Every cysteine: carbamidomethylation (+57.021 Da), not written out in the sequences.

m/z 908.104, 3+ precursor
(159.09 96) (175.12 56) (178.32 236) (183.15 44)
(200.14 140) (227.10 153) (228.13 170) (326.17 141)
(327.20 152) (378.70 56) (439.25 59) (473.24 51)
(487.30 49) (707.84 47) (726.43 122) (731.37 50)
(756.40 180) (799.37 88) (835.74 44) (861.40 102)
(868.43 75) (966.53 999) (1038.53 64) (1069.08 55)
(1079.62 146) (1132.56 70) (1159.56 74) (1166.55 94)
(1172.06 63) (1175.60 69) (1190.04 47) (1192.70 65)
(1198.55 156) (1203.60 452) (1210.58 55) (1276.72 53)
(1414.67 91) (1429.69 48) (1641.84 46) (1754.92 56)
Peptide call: NLVPFLDM[Oxidation]AYQGFGDGIHEDAAAVR - fairly high
PTMs: oxidation on M8
Chemical formula: C121H180N32O38S
Calculated mass: 2721.2857 Da
Intensity explained: 29%
Observed mass: 2721.290 Da
Marked peaks:
| m/z | ion |
|---|---|
| 175.12 | y1+ |
| 200.14 | a2+ |
| 228.13 | b2+ |
| 327.20 | b3+ |
| 473.24 | internal PFLD |
| 487.30 | y5+ |
| 707.84 | y14++ |
| 731.37 | y7+ |
| 799.37 | y22+++ |
| 868.43 | y8+ |
| 1038.53 | y10+ |
| 1166.55 | y22-CH4SO++ |
| 1190.04 | y22-NH3++ |
| 1198.55 | y22++ |
| 1210.58 | y12+ |
| 1414.67 | y14+ |

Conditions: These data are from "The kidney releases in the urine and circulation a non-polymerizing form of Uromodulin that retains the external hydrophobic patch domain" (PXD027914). Conditions of this sample: organism: Homo sapiens; method: Orbitrap Fusion Lumos, trypsin digest, EThcD. The digesting enzyme was trypsin. The data were collected using HCD fragmentation.